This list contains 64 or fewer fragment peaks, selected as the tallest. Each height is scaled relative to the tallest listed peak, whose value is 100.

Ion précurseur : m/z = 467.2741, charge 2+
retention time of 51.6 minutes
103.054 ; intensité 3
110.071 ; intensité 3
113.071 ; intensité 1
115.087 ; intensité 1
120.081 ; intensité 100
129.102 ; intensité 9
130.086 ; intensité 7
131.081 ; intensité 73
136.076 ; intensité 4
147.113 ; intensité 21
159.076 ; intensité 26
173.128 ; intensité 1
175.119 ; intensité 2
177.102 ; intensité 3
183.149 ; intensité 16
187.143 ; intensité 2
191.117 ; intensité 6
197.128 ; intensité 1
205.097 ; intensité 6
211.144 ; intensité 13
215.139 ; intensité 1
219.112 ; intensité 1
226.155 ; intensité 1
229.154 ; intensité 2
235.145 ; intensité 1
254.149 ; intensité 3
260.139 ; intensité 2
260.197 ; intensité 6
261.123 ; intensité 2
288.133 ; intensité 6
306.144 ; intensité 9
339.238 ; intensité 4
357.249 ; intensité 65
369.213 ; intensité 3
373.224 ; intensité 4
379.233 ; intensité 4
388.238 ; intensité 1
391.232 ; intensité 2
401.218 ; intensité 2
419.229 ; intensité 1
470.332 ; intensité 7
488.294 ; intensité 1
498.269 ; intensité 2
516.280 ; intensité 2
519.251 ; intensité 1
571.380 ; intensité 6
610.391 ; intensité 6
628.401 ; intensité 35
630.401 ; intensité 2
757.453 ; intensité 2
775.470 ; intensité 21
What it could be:
* SAFGTLPIK (secure, 99%)
Modified residues: none
Molecular formula: C44H72N10O12
Calculated mass: 932.5331 Da
Error: +0.6 ppm
Matched intensity: 92%
Backbone bonds with an ion: 7 of 8
Protein: Transient receptor potential cation channel protein painless (pain, Q9W0Y6)
Location: 399-407
Observed mass: 932.534 Da
Order not fixed by the main ion series: S1-A2
Peak assignments:
147.113,y1
260.197,y2
357.249,y3
470.332,y4
571.380,y5
628.401,y6
775.470,y7
388.238,y7 2+
159.076,b2
306.144,b3
129.102,y1-H2O
130.086,y1-NH3
339.238,y3-H2O
610.391,y6-H2O
757.453,y7-H2O
379.233,y7-H2O 2+
288.133,b3-H2O
131.081,a2
177.102,internal FG-CO
183.149,internal LP-CO
187.143,internal TL-CO
191.117,internal AF-CO
197.128,internal TL-H2O
205.097,internal FG
211.144,internal LP
215.139,internal TL
219.112,internal AF
369.213,internal GTLP
419.229,internal FGTL
120.081,F immonium

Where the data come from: Biological source: Drosophila melanogaster. The sample was digested using trypsin. Fragmentation by HCD; spectra measured on Q Exactive.